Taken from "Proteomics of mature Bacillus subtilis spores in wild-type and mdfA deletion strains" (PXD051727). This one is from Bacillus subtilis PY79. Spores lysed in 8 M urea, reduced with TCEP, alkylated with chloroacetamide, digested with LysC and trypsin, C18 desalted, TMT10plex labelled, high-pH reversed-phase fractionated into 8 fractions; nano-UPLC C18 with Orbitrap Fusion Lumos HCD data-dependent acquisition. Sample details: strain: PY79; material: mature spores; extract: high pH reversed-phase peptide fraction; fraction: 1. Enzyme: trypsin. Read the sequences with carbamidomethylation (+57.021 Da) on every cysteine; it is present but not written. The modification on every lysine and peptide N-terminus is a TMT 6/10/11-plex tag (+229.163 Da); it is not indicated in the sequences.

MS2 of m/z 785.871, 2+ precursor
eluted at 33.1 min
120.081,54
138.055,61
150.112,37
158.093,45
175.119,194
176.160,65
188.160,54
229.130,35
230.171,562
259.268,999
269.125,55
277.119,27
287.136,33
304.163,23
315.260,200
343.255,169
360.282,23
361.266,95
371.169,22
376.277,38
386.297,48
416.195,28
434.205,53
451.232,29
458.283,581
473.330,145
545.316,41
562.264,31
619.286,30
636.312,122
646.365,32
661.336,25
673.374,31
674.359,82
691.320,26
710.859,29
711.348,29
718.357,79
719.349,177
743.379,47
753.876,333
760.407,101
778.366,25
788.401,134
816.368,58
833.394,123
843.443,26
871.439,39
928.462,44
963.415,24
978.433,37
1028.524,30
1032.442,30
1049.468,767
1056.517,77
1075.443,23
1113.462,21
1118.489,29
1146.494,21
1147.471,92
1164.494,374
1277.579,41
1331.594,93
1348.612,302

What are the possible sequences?
IN(+0.98)SENM(+15.99)GQFER
Estimated probability: 99%

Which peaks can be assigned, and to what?
imm. F at 120.081 | y1-NH3 at 158.093 | y1 at 175.119 | tag ion at 230.171 | y2-NH3 at 287.136 | y2 at 304.163 | a1 at 315.260 | b1 at 343.255 | y3-NH3 at 434.205 | y3 at 451.232 | b2 at 458.283 | b3 at 545.316 | y4-NH3 at 562.264 | y5-NH3 at 619.286 | y5 at 636.312 | a4 at 646.365 | b4 at 674.359 | y6-CH4SO at 719.349 | precursor-CH4SO^2 at 753.876 | a5 at 760.407 | b5 at 788.401 | y7-CH4SO at 833.394 | b6-CH4SO at 871.439 | b7-CH4SO at 928.462 | y9-CH4SO at 1049.468 | b8-CH4SO at 1056.517 | y9 at 1113.462 | y10-CH4SO at 1164.494

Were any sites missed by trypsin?
There are none.

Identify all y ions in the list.
y1, y2, y3, y5 and y9.